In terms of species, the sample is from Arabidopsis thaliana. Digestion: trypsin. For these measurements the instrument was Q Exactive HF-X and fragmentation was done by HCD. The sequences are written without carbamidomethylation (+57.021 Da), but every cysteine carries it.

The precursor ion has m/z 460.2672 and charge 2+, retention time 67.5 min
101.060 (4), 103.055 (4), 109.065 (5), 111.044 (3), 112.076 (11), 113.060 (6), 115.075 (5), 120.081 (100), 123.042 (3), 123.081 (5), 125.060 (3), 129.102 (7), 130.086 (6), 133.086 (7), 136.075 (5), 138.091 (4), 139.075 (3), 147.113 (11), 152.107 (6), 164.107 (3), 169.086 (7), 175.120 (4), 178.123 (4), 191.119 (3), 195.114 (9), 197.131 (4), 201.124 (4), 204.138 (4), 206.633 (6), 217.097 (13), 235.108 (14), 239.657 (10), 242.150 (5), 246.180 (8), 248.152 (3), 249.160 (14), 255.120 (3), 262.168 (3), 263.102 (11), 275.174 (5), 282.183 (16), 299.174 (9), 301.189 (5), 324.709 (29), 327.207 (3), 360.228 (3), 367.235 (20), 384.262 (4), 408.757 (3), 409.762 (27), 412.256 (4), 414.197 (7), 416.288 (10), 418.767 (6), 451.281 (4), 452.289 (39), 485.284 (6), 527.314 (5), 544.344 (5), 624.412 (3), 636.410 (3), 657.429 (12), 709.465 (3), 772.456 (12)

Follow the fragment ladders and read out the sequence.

Given a precursor m/z of 460.2672 and a charge of 2+, the neutral mass equals 918.520 Da.

y series from the C-terminal end, starting value H2O + H+ (19.018):
y1 147.113: +128.095 = K
y2 246.180: +99.067 = V
y4 416.288: +170.108 = a gap, perhaps A + V, or G + L/I
y5 544.344: +128.056 = Q
y6 657.429: +113.085 = L/I
y7 772.456: +115.027 = D
Difference between MH+ and the last y ion: 147.07 = F

Result: FDLQ<170.108>VK, incomplete where a mass is shown. Each L may be isoleucine.

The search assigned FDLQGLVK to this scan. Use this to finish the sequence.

Gap 170.108 -> GL (170.106)
The whole peptide comes to 918.517 Da, against 918.520 measured.

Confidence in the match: 0.99
Fragment ions:
  120.081 imm(F)
  129.102 y1-H2O
  130.086 y1-NH3
  147.113 y1
  235.108 a2
  246.180 y2
  263.102 b2
  412.256 internal LQGL
  414.197 internal DLQG
  416.288 y4
  527.314 y5-NH3
  544.344 y5
  657.429 y6
  772.456 y7